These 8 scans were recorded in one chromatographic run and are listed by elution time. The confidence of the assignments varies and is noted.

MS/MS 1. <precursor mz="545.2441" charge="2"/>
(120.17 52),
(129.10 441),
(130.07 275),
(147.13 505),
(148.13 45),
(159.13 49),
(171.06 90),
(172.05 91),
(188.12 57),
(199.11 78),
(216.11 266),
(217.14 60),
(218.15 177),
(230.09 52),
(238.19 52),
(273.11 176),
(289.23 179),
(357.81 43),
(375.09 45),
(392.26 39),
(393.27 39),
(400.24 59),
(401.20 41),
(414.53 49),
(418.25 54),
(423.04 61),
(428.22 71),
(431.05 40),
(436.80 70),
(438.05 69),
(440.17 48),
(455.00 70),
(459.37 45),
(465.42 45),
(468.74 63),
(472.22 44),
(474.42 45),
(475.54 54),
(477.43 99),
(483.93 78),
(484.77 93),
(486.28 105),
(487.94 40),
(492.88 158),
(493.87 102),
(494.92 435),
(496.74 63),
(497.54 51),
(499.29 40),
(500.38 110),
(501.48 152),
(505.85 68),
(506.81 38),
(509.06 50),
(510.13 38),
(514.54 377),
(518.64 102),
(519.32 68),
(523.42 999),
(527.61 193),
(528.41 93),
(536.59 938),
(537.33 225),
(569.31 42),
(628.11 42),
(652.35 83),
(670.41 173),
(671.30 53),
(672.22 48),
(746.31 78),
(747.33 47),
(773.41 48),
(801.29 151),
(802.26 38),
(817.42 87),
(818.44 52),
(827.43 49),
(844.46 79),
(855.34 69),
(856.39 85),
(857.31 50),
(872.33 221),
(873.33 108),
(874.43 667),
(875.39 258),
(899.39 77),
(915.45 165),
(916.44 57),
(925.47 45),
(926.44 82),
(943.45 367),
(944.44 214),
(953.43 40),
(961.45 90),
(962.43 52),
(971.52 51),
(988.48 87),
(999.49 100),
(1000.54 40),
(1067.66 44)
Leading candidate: not identified

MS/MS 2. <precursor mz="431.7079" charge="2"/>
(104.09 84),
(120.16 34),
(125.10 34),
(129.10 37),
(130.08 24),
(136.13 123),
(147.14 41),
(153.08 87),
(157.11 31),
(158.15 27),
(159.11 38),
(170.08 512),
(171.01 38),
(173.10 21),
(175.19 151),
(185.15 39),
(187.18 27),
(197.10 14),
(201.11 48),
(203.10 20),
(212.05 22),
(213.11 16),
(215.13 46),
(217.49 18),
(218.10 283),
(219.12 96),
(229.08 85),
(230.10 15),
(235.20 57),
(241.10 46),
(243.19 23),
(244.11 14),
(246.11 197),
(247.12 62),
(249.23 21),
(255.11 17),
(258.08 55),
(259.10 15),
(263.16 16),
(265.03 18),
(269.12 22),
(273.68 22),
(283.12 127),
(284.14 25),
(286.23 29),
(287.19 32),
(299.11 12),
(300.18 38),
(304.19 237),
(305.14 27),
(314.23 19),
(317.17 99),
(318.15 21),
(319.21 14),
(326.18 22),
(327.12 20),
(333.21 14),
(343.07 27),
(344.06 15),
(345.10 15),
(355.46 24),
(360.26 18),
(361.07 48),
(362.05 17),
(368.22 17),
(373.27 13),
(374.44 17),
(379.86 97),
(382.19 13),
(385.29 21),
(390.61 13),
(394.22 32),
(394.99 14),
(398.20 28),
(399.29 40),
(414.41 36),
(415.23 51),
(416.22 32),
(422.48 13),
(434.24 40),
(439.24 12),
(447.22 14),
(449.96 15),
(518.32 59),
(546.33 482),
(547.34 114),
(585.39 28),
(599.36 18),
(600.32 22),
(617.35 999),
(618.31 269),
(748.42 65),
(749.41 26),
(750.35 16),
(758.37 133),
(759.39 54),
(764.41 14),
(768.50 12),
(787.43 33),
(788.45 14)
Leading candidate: NMAIEER - 0.75; or another sequence or form - 0.25
Annotated peaks: 617.35 [y5], 546.33 [y4], 218.10 [a2], 618.31 [y5 iso1], 304.19 [y2], 246.11 [b2], 175.19 [y1], 547.34 [y4 iso1], 317.17 [b3], 229.08 [b2-NH3], 104.09 [M immonium], 748.42 [y6], 415.23 [y3-H2O], 300.18 [b3-NH3], 287.19 [y2-NH3], 157.11 [y1-H2O], 286.23 [y2-H2O], 749.41 [y6 iso1], 600.32 [y5-NH3]

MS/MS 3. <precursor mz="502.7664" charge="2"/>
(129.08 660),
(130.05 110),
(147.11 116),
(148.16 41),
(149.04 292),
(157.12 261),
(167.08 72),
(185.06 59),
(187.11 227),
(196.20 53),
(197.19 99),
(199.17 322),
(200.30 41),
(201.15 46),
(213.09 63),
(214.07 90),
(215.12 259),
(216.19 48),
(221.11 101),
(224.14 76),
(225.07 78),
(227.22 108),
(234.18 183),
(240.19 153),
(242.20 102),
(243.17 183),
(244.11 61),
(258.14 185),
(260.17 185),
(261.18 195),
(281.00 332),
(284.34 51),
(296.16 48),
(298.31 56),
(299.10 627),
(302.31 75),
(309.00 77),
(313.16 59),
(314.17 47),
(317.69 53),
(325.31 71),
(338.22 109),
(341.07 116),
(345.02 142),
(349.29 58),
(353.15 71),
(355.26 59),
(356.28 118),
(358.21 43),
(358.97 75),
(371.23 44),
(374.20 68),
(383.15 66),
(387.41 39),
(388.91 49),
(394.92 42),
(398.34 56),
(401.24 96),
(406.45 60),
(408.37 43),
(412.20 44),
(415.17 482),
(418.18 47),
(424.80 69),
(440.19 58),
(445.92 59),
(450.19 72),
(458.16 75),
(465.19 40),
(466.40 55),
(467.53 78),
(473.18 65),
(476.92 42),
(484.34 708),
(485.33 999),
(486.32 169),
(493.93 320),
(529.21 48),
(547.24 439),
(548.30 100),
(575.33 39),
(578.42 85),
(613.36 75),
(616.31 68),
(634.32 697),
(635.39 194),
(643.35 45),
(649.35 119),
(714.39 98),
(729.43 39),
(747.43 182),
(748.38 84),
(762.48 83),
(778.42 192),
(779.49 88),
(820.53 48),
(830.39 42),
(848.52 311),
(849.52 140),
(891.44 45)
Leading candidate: GVTLSPTDSK - 0.99
Formula: C42H73N11O17; Calculated mass: 1003.5186 Da; Share of listed intensity explained: 32%
Annotated peaks: 634.32 [y6], 129.08 [a2], 547.24 [y5], 493.93 [precursor-H2O 2+], 848.52 [y8], 157.12 [b2], 635.39 [y6 iso1], 258.14 [b3], 234.18 [y2], 747.43 [y7], 240.19 [b3-H2O], 849.52 [y8 iso1], 147.11 [y1], 548.30 [y5 iso1], 748.38 [y7 iso1], 450.19 [y4], 353.15 [b4-H2O], 616.31 [y6-H2O], 440.19 [b5-H2O], 349.29 [y3], 371.23 [b4], 729.43 [y7-H2O]

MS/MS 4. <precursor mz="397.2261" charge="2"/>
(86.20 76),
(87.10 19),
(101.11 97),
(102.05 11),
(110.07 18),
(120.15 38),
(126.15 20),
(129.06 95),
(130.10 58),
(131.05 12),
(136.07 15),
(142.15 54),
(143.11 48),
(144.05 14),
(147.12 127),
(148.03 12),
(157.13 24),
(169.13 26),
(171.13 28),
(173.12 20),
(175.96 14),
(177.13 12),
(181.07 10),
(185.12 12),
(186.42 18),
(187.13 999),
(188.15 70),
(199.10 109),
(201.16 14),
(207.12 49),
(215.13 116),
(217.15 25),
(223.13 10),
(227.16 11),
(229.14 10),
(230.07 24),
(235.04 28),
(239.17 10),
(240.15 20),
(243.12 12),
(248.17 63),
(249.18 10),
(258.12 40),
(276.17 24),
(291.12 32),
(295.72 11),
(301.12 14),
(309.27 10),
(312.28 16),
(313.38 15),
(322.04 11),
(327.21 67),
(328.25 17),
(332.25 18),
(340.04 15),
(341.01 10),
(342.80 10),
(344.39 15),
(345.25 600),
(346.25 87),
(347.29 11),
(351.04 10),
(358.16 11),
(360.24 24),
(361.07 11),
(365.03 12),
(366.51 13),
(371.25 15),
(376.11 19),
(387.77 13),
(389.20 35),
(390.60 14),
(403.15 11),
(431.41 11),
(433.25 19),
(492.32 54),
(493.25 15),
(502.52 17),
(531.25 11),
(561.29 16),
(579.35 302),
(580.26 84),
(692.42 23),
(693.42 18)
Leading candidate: TISFPTK - 0.98
Formula: C37H60N8O11; Calculated mass: 792.4382 Da; Share of listed intensity explained: 63%
Annotated peaks: 187.13 [a2], 345.25 [y3], 579.35 [y5], 147.12 [y1], 215.13 [b2], 129.06 [y1-H2O], 580.26 [y5 iso1], 86.20 [L/I immonium], 327.21 [y3-H2O], 248.17 [y2], 492.32 [y4], 120.15 [F immonium], 230.07 [y2-H2O], 692.42 [y6], 493.25 [y4 iso1]

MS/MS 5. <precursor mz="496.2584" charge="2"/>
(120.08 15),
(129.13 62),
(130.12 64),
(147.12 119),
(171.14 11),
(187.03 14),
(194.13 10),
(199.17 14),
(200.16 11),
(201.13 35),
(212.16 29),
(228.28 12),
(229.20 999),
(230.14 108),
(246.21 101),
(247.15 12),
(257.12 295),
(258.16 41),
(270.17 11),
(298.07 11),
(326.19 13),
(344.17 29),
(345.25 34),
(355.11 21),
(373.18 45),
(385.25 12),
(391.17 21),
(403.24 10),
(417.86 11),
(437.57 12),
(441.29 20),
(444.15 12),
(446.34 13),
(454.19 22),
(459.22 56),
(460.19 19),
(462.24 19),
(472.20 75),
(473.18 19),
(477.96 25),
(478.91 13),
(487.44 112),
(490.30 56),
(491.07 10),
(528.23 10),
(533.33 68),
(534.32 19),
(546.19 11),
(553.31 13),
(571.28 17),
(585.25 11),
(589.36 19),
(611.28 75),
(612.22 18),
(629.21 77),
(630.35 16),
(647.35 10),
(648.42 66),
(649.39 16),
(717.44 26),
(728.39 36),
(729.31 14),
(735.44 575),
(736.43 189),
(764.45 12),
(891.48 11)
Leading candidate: unassigned

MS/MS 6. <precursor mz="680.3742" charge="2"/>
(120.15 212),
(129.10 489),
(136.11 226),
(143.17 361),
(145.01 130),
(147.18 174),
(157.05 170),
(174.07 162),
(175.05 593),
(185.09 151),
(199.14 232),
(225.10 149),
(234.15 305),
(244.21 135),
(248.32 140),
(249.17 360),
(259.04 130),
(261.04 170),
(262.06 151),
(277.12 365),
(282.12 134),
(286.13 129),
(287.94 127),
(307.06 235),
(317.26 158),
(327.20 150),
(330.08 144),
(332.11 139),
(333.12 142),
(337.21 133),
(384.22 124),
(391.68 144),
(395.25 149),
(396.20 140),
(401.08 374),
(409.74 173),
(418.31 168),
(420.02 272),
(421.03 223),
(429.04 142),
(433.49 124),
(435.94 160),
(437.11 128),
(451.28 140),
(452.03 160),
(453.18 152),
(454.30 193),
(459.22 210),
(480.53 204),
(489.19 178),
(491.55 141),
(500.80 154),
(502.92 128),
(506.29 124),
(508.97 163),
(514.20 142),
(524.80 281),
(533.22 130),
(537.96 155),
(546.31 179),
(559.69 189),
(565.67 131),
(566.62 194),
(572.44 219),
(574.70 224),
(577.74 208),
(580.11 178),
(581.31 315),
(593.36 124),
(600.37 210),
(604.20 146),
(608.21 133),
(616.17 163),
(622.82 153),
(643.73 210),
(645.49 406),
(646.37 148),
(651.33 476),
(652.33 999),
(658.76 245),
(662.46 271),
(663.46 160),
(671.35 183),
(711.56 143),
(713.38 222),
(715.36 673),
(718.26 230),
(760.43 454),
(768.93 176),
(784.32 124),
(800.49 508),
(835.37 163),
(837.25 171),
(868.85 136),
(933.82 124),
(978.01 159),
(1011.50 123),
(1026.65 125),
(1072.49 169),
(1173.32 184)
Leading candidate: VAGRTDDMLIIR - 0.80; or another sequence or form - 0.20
Annotated peaks: 715.36 [b7], 175.05 [y1], 760.43 [y6], 645.49 [y5], 401.08 [y3], 143.17 [a2], 600.37 [b6], 671.35 [precursor-H2O 2+], 157.05 [y1-H2O], 1072.49 [b10], 646.37 [y5 iso1], 514.20 [y4], 384.22 [b4]

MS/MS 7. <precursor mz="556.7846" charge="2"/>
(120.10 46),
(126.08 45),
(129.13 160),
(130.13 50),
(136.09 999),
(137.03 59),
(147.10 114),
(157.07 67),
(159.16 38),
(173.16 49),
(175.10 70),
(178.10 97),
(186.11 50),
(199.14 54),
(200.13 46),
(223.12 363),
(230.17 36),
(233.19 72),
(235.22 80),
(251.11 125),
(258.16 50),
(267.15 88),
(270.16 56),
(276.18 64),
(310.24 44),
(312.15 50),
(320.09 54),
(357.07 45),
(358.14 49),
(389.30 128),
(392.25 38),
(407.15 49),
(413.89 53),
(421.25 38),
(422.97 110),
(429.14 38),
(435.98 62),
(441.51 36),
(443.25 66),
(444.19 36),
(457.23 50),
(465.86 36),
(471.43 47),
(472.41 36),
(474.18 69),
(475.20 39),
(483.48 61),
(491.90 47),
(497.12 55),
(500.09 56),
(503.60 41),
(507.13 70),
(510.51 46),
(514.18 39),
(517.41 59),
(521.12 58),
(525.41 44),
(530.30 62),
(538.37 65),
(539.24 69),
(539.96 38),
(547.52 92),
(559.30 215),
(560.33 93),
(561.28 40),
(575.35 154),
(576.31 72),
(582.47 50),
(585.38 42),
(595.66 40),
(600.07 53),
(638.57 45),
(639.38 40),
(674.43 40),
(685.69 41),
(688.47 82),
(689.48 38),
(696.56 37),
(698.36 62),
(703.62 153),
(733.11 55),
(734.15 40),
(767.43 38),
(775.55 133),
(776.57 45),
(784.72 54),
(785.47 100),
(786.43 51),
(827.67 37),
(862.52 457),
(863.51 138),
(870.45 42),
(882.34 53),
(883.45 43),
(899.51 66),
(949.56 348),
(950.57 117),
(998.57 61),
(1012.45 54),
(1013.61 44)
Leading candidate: YSSSIWLEK - 0.99
Formula: C52H77N11O16; Calculated mass: 1111.5550 Da; Share of listed intensity explained: 36%
Annotated peaks: 862.52 [y7], 223.12 [a2], 949.56 [y8], 129.13 [y1-H2O], 575.35 [y4], 863.51 [y7 iso1], 775.55 [y6], 389.30 [y3], 251.11 [b2], 950.57 [y8 iso1], 147.10 [y1], 422.97 [y7-H2O 2+], 688.47 [y5], 233.19 [b2-H2O], 576.31 [y4 iso1], 538.37 [b5], 276.18 [y2], 320.09 [b3-H2O], 258.16 [y2-H2O], 776.57 [y6 iso1], 310.24 [a3], 689.48 [y5 iso1], 159.16 [W immonium]

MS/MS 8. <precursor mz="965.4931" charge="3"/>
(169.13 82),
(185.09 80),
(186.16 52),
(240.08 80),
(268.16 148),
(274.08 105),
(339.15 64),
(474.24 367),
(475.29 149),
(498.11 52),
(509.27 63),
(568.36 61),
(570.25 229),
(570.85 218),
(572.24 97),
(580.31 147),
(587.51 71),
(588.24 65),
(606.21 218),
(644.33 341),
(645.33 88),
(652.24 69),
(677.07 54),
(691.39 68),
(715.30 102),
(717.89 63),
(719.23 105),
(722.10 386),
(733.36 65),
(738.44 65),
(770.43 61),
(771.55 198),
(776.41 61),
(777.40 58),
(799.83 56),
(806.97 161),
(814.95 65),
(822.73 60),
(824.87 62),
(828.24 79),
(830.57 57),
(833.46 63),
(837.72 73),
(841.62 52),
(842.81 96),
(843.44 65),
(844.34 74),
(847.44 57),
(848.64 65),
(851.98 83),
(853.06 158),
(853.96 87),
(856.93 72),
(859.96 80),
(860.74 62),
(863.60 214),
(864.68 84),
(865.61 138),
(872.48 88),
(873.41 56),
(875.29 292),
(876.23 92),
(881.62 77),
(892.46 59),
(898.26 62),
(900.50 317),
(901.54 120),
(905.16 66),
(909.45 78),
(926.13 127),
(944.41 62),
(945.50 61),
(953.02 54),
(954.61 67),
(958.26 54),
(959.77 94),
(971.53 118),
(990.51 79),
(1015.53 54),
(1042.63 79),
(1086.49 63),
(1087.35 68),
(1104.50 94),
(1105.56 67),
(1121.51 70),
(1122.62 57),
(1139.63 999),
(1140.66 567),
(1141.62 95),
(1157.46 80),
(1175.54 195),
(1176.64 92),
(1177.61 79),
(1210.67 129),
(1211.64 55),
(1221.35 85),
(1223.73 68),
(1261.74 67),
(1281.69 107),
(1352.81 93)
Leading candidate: none found

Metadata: Sample conditions: organism: Ruminiclostridium cellulolyticum + Desulfovibrio vulgaris + Methanospirillum hungatei + Methanosaeta concilii; strain: H10 + Hildenborough + JF-1 + GP6; material: cells (quad-culture cell pellet); medium: modified VM medium with 10 g/L cellulose. Cleavage enzyme: trypsin. Fragment spectra were generated by HCD and measured on LTQ Orbitrap Elite. MS2 resolution: low (0.5 m/z tolerance).